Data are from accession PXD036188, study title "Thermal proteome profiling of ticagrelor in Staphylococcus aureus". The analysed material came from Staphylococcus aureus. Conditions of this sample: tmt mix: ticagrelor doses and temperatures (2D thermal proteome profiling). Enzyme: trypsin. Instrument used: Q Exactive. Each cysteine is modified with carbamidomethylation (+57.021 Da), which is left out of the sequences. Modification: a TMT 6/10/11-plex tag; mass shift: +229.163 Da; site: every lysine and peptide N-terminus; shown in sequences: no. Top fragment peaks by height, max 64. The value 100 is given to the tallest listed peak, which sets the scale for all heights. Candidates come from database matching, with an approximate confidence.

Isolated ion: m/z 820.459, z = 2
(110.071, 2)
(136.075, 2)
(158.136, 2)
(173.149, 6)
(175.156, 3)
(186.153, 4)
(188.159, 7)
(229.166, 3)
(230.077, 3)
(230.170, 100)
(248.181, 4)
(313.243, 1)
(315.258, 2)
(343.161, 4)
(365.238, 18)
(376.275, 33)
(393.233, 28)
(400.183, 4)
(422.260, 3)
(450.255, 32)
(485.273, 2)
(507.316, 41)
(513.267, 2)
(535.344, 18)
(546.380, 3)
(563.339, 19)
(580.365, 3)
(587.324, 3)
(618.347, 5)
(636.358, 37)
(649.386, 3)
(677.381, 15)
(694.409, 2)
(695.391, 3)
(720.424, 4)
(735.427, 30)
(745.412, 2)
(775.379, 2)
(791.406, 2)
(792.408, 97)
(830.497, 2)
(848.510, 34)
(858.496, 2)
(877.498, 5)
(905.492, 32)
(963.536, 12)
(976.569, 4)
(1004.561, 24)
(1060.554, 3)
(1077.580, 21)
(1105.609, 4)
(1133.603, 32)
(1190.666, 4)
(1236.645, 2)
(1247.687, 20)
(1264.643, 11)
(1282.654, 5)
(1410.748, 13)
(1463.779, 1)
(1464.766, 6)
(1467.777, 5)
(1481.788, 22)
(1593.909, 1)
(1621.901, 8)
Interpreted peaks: {"intact tag": 230.170, "b5": 792.408, "y2": 507.316, "y3": 636.358, "y5": 848.510, "y1": 376.275, "b8": 1133.603, "b6": 905.492, "b2": 450.255, "y4": 735.427, "b1": 393.233, "b7": 1004.561, "y7": 1077.580, "y9": 1247.687, "b3": 563.339, "a3": 535.344, "a1": 365.238, "b4": 677.381, "y6": 963.536, "b9": 1264.643, "a6": 877.498, "y3-H2O": 618.347, "y8": 1190.666, "int IND": 343.161, "a8": 1105.609, "int GIND": 400.183, "a7": 976.569, "y7-NH3": 1060.554, "y8-NH3++": 587.324, "a2": 422.260, "a4": 649.386, "int ND": 230.077, "a9": 1236.645, "Y immonium": 136.075, "b5-NH3": 775.379, "y5-H2O": 830.497}
Peptide: YGINDIVEMK
Confidence: very strong
PTMs: only the fixed ones | Formula: C68[13C]8H124N14[15N]2O21S | Share of listed intensity explained: 86% | Bond coverage: 9 of 9 | Precursor neutral mass: 1638.903 Da | Order not shown by the fragments: none